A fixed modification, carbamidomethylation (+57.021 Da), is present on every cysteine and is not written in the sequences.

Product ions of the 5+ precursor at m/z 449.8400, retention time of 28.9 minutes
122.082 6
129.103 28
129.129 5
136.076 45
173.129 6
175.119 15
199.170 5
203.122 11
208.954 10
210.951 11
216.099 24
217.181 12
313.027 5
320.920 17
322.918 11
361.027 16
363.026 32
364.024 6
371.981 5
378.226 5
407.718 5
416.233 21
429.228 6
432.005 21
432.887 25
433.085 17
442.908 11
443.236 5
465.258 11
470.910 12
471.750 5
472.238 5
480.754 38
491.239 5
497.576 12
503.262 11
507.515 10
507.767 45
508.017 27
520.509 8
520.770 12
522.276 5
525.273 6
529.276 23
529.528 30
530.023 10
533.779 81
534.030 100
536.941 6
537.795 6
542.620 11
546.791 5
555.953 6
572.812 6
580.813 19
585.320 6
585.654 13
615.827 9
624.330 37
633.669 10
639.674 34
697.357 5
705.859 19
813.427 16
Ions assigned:
175.119,y1
416.233,y6 2+
480.754,y7 2+
580.813,y9 2+
624.330,y10 2+
705.859,y11 2+
470.910,y11 3+
813.427,y13 2+
542.620,y13 3+
585.320,y14 3+
639.674,y15 3+
429.228,b11 3+
407.718,y6-NH3 2+
471.750,y7-H2O 2+
697.357,y11-NH3 2+
173.129,a2
136.076,Y immonium
Potential peptides:
  LSQYKSKYSSLEQSERRR 90%
Mods: none; Calculated mass: 2244.1611 Da; Precursor mass error: +1.1 ppm; Matched intensity: 28%; Cleavages seen: 9 of 17; Order not fixed by the main ion series: L1-Q3, S6-K7, S10-L11, Q13-R17

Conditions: The sample comes from Homo sapiens. Proteolysis: trypsin. Ions fragmented via HCD.